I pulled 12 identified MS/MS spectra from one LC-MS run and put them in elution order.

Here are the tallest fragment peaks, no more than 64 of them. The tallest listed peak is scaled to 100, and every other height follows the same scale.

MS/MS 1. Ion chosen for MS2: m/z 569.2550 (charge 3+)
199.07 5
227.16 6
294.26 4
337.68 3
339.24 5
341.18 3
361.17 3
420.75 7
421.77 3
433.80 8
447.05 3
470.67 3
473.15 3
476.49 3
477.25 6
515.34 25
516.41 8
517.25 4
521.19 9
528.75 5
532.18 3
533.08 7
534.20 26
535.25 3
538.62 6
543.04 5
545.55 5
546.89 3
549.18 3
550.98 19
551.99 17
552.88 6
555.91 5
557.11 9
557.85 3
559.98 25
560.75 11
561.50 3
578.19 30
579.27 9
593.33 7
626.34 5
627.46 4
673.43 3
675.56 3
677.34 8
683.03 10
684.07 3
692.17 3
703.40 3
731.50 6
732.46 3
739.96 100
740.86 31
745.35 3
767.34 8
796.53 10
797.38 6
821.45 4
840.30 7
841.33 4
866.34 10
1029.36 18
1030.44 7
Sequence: YSNSDTVVYVGC(+57.02)GER
Confidence: 99%
Precursor mass error: +1.1 ppm; Cleavages seen: 6 of 14
What each peak is:
m/z 578.19: y5
m/z 515.34: b9++
m/z 1029.36: b9
m/z 866.34: b8
m/z 579.27: y5 M+1
m/z 521.19: y4
m/z 433.80: b8++
m/z 677.34: y6
m/z 767.34: b7
m/z 1030.44: b9 M+1
m/z 840.30: y7
m/z 420.75: y7++
m/z 593.33: b11++
m/z 841.33: y7 M+1
m/z 361.17: y3
m/z 549.18: b5-H2O

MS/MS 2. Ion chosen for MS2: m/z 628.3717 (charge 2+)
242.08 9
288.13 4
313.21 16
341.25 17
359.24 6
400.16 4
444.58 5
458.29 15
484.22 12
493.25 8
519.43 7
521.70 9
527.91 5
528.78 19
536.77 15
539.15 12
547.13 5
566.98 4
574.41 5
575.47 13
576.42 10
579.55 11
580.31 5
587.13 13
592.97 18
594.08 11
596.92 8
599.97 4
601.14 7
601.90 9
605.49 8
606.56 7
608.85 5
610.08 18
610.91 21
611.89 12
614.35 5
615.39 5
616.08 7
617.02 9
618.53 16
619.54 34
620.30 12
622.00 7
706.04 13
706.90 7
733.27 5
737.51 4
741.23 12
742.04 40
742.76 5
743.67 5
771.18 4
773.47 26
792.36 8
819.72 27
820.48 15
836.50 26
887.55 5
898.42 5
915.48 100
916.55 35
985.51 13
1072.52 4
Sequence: LGAVPSLVVSSAR
Confidence: 90%
Precursor mass error: -0.6 ppm; Cleavages seen: 5 of 12
What each peak is:
m/z 915.48: y9
m/z 916.55: y9 M+1
m/z 619.54: precursor-H2O++
m/z 836.50: b9
m/z 341.25: b4
m/z 618.53: y6
m/z 313.21: a4
m/z 458.29: y9++
m/z 242.08: b3
m/z 519.43: y5
m/z 898.42: y9-NH3
m/z 737.51: b8

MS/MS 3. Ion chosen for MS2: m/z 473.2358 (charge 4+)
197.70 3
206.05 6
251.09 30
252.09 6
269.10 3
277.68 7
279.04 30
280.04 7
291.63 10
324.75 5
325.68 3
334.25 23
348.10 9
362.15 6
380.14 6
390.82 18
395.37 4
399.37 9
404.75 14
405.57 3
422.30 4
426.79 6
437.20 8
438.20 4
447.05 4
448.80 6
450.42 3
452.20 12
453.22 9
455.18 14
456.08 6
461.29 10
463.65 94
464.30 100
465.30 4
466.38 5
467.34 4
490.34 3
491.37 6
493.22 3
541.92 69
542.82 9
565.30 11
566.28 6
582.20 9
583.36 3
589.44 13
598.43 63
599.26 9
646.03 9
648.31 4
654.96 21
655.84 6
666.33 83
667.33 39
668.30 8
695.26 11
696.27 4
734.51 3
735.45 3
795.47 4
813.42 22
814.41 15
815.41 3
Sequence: GAHGVC(+57.02)ILTEWDEFKK
Confidence: 99%
Precursor mass error: -0.0 ppm; Cleavages seen: 5 of 15
What each peak is:
m/z 666.33: y5
m/z 541.92: y8++
m/z 598.43: y9++
m/z 667.33: y5 M+1
m/z 654.96: y10++
m/z 455.18: b9++
m/z 404.75: b8++
m/z 589.44: y9-H2O++
m/z 695.26: b7
m/z 291.63: b6++
m/z 582.20: b6
m/z 399.37: y9+++
m/z 348.10: b7++
m/z 646.03: y10-H2O++
m/z 696.27: b7 M+1
m/z 648.31: y5-H2O
m/z 583.36: b6 M+1

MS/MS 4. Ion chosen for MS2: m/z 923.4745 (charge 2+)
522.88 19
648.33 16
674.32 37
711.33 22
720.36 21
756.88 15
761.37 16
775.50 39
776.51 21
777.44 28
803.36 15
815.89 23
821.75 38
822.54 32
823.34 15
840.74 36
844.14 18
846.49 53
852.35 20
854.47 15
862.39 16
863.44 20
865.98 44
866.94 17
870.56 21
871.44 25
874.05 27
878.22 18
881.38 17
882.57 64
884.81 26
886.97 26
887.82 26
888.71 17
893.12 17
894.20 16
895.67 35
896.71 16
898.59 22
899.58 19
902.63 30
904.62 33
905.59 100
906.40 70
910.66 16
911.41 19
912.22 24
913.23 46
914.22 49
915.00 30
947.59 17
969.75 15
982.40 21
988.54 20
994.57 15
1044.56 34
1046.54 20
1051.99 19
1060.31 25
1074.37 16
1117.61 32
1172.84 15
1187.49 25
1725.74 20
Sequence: ASAAVETVEAAATGELLDK
Confidence: 90%
Precursor mass error: -1.2 ppm; Cleavages seen: 5 of 18
What each peak is:
m/z 846.49: y8
m/z 914.22: precursor-H2O++
m/z 775.50: y7
m/z 674.32: y6
m/z 1117.61: y11
m/z 711.33: b8-H2O
m/z 982.40: b11-H2O
m/z 776.51: y7 M+1
m/z 988.54: y10
m/z 911.41: b10-H2O

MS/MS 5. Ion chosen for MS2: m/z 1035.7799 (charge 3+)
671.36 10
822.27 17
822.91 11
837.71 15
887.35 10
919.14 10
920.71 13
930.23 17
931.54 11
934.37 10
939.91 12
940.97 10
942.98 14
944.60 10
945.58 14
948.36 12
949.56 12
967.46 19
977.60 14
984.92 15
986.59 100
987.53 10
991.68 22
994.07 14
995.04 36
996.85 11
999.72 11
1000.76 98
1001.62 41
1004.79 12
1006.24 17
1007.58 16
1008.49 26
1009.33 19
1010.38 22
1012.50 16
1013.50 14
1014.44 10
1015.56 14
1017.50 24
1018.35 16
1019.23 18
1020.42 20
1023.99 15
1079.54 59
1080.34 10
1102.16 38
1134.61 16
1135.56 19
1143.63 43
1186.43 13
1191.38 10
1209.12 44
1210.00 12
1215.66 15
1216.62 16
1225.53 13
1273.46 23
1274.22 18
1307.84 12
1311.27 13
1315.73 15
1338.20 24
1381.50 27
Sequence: EGLMEEMQADPTVC(+57.02)VFGEDVGHYGGSYK
Confidence: 90%
Precursor mass error: -0.7 ppm; Cleavages seen: 10 of 27
What each peak is:
m/z 986.59: y18++
m/z 1079.54: y20++
m/z 1209.12: y22++
m/z 1143.63: y21++
m/z 1338.20: y24++
m/z 1273.46: y23++
m/z 967.46: y9
m/z 1012.50: b18++
m/z 1216.62: b22++
m/z 1134.61: b10 or y21-H2O++
m/z 948.36: b8
m/z 887.35: y16++

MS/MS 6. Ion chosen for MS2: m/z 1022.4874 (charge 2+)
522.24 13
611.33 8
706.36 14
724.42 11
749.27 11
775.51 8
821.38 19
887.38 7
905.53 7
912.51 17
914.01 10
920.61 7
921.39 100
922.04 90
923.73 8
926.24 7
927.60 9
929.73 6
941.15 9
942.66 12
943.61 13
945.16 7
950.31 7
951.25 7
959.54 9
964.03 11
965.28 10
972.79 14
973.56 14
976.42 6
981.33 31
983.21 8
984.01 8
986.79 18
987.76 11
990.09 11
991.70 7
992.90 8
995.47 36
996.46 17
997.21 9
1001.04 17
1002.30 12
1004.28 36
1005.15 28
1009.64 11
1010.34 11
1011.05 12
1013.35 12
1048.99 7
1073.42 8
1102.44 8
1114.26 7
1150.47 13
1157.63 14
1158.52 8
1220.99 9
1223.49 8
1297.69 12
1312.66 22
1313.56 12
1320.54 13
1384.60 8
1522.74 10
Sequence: AMPEGSSSFETVDALSIFR
Confidence: 99%
Precursor mass error: -0.8 ppm; Cleavages seen: 8 of 18
What each peak is:
m/z 921.39: y17++
m/z 821.38: y7
m/z 706.36: y6
m/z 1150.47: y10
m/z 522.24: y4
m/z 1320.54: b13-H2O
m/z 1013.35: precursor-H2O++
m/z 1297.69: y11
m/z 1522.74: b15
m/z 1384.60: y12
m/z 1223.49: b12
m/z 920.61: y8

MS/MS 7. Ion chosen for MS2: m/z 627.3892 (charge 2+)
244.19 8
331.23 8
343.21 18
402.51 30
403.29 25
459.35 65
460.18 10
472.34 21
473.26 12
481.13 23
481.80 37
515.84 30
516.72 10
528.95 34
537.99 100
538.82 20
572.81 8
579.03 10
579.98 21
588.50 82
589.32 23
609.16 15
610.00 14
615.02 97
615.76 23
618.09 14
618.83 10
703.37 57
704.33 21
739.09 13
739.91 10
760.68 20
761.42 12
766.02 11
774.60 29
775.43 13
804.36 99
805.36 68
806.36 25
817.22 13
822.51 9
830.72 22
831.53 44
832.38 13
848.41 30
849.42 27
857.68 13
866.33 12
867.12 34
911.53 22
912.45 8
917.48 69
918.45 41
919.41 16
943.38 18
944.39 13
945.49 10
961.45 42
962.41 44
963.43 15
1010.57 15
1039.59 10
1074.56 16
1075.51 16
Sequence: TLEELLVLVPK
Confidence: 90%
Precursor mass error: -0.3 ppm; Cleavages seen: 3 of 10
What each peak is:
m/z 911.53: b8
m/z 343.21: y3
m/z 1010.57: b9
m/z 1039.59: y9
m/z 912.45: b8 M+1
m/z 244.19: y2

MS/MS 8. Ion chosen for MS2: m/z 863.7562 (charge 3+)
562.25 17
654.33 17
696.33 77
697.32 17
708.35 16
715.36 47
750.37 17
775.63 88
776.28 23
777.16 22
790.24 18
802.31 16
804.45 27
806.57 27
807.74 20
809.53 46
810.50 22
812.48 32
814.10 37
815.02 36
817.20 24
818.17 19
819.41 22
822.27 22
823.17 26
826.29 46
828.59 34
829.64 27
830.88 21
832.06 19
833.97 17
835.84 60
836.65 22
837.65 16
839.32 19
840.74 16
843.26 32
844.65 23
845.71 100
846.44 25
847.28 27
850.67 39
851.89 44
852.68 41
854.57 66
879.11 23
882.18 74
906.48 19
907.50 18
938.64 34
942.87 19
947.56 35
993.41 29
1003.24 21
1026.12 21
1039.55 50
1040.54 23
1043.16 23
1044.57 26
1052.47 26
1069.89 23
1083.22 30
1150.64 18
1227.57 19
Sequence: GDAGIVEC(+57.02)SYIASQVTELPFFASK
Confidence: 90%
Precursor mass error: -0.0 ppm; Cleavages seen: 6 of 23
What each peak is:
m/z 696.33: y6
m/z 882.18: b17-H2O++
m/z 1039.55: y9
m/z 809.53: y7
m/z 826.29: b16++
m/z 947.56: b18++
m/z 938.64: y8
m/z 1052.47: b10
m/z 1040.54: y9 M+1
m/z 810.50: y7 M+1
m/z 697.32: y6 M+1
m/z 802.31: b8

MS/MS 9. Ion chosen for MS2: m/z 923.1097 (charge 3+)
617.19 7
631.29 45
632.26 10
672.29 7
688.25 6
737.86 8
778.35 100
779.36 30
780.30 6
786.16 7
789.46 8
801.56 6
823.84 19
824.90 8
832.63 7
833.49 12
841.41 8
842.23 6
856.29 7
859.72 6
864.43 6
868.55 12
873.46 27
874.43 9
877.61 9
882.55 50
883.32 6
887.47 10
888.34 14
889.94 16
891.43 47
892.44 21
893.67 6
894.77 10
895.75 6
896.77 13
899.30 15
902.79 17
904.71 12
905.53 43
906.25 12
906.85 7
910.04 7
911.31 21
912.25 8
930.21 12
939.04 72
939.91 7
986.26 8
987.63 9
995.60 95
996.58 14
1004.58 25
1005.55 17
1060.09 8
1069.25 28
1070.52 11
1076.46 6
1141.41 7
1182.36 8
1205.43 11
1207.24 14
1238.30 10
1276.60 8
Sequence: LTIC(+57.02)EGEDGTESSLGDVLIFPDMIR
Confidence: 90%
Precursor mass error: -0.7 ppm; Cleavages seen: 7 of 24
What each peak is:
m/z 778.35: y6
m/z 995.60: b19++
m/z 939.04: b18++
m/z 882.55: b17++
m/z 891.43: y7
m/z 631.29: y5
m/z 779.36: y6 M+1
m/z 1069.25: b20++
m/z 873.46: y7-H2O or b17-H2O++
m/z 1004.58: y8
m/z 892.44: y7 M+1
m/z 823.84: b16-H2O++
m/z 1005.55: y8 M+1
m/z 1205.43: b11
m/z 632.26: y5 M+1
m/z 1060.09: b20-H2O++
m/z 617.19: b5
m/z 1076.46: b10

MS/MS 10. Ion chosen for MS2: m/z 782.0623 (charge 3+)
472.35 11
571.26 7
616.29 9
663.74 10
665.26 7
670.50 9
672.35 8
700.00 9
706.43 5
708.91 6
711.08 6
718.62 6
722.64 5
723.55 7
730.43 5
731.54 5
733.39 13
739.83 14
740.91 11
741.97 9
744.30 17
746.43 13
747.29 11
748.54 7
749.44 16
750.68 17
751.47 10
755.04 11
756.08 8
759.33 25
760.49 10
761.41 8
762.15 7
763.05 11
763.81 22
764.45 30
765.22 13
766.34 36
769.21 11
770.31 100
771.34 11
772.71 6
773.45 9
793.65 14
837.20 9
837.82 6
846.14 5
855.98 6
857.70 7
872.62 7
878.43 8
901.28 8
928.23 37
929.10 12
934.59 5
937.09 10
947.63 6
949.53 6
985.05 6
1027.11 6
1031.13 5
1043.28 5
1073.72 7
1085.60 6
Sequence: EGEPSQLC(+57.02)PIDIFVSTVDPLK
Confidence: 90%
Precursor mass error: -0.7 ppm; Cleavages seen: 6 of 20
What each peak is:
m/z 928.23: b17-H2O++
m/z 759.33: y7
m/z 793.65: b14++ or y14-H2O++
m/z 472.35: y4
m/z 760.49: y7 M+1
m/z 937.09: b17++
m/z 837.20: b15++
m/z 670.50: b12++
m/z 672.35: y6
m/z 901.28: b8
m/z 571.26: y5

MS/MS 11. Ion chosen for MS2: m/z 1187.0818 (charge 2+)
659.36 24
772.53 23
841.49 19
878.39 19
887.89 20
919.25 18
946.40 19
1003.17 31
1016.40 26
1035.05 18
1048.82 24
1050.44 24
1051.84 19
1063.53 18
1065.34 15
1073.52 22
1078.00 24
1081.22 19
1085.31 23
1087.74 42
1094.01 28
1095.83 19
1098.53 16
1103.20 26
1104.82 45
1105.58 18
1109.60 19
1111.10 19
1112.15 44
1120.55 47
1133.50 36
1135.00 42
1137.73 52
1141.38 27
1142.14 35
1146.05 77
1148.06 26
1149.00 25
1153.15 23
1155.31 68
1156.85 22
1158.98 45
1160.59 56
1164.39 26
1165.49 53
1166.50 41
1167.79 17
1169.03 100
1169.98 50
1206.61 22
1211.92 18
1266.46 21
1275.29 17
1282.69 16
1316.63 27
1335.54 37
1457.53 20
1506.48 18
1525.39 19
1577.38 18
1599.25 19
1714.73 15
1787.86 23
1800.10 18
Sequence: AEEQQDPFELVADELSILGNR
Confidence: 90%
Precursor mass error: -0.2 ppm; Cleavages seen: 5 of 20
What each peak is:
m/z 1087.74: y10
m/z 1016.40: y9
m/z 659.36: y6
m/z 772.53: y7
m/z 1787.86: y16
m/z 1282.69: y12-NH3
m/z 1714.73: b15

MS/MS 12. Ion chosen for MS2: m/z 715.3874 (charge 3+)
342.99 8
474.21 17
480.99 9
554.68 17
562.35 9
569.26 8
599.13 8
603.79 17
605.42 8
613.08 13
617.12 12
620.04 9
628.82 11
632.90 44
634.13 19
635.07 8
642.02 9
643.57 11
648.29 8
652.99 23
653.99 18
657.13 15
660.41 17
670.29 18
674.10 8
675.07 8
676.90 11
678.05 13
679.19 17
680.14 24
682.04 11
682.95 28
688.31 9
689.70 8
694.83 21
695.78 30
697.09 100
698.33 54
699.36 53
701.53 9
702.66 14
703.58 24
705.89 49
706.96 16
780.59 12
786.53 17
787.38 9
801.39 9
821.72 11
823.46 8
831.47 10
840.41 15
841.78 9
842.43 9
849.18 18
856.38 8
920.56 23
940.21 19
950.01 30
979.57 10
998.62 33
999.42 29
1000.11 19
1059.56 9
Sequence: NDLLDGVLPSTVAEFVDLVK
Confidence: 90%
Precursor mass error: -0.4 ppm; Cleavages seen: 7 of 19
What each peak is:
m/z 950.01: b18++
m/z 652.99: y12++
m/z 920.56: y8
m/z 786.53: b15++
m/z 474.21: y4
m/z 840.41: b8
m/z 613.08: b12++
m/z 648.29: b13++
m/z 342.99: b3

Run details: The proteins were cleaved with trypsin. Precursors were fragmented using CID. The fragment scans are low resolution (about ±0.5 m/z).